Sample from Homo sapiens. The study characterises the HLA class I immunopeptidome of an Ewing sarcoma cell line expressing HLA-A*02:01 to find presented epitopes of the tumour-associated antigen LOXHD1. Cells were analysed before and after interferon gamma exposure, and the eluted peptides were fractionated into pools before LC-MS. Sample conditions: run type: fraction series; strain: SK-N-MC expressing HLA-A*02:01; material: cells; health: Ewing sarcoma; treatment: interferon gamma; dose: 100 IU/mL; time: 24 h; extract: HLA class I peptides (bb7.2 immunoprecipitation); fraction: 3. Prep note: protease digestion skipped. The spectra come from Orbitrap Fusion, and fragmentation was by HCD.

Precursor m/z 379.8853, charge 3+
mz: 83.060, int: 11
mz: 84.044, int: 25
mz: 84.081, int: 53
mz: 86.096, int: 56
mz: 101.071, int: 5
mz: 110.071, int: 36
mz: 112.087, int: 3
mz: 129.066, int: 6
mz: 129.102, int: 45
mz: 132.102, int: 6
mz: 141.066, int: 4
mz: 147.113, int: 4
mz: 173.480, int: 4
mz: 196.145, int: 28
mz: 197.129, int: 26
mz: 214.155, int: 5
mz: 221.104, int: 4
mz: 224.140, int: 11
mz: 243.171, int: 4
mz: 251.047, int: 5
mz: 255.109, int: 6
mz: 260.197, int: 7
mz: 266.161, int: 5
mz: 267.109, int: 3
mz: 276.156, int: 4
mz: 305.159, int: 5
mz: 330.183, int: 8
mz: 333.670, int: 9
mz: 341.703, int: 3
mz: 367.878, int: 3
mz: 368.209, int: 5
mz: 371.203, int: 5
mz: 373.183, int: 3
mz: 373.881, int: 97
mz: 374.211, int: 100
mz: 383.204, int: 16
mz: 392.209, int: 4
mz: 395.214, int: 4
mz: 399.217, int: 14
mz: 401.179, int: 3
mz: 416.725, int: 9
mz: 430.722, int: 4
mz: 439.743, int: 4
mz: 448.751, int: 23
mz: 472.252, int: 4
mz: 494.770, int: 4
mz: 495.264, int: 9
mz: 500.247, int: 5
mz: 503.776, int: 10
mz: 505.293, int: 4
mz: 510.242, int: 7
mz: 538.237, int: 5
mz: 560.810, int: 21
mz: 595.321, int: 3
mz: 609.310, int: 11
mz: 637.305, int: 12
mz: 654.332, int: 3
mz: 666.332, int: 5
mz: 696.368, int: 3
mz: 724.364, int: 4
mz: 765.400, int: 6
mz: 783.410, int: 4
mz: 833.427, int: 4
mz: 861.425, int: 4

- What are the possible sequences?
  - QLVDREHKL - 99%

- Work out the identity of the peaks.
  84.044 [immonium E-H2O] | 84.081 [immonium K-NH3] | 86.096 [immonium L/I] | 101.071 [a1] | 110.071 [immonium H] | 112.087 [immonium R-NH3] | 132.102 [y1] | 214.155 [a2] | 224.140 [b2-H2O] | 243.171 [y2-NH3] | 260.197 [y2] | 266.161 [int. HK] | 267.109 [int. EH] | 341.703 [y5²⁺] | 371.203 [int. VDR] | 373.881 [p-H2O³⁺] | 374.211 [p-NH3³⁺] | 399.217 [y6²⁺] | 401.179 [int. DRE] | 430.722 [b7-H2O²⁺] | 439.743 [y7-H2O²⁺] | 448.751 [y7²⁺] | 494.770 [b8-H2O²⁺] | 495.264 [b8-NH3²⁺] | 500.247 [int. VDRE] | 503.776 [b8²⁺] | 505.293 [y8²⁺] | 538.237 [int. DREH] | 595.321 [b5-NH3] | 724.364 [b6-NH3] | 861.425 [b7-NH3]